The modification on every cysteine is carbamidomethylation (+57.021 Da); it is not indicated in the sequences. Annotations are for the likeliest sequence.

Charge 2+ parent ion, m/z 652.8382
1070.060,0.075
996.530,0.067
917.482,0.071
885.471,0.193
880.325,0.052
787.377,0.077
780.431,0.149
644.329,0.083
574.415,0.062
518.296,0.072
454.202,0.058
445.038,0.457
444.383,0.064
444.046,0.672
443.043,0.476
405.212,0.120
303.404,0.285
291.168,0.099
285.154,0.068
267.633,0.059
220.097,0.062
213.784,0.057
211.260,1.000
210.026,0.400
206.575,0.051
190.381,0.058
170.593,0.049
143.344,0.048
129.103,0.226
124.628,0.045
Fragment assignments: 291.168 (y3 +GSK), 405.212 (y4 +N), 518.296 (y5 +I), 780.431 (y7 +YV), 917.482 (y8 +H), 787.377 (b7), 129.103 (y1-H2O), 644.329 (precursor-NH3++)
Proposed sequence: KDGSHYVINGSK (90%)
Modifications: none
Formula: C56H89N17O19
Mass error: +7.5 ppm
Cleavages seen: 5 of 11
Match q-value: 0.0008
Precursor neutral mass: 1303.662 Da

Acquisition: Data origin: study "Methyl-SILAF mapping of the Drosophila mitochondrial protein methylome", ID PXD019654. The origin of the sample is Drosophila melanogaster. The proteins had been digested by trypsin. Fragmented by HCD.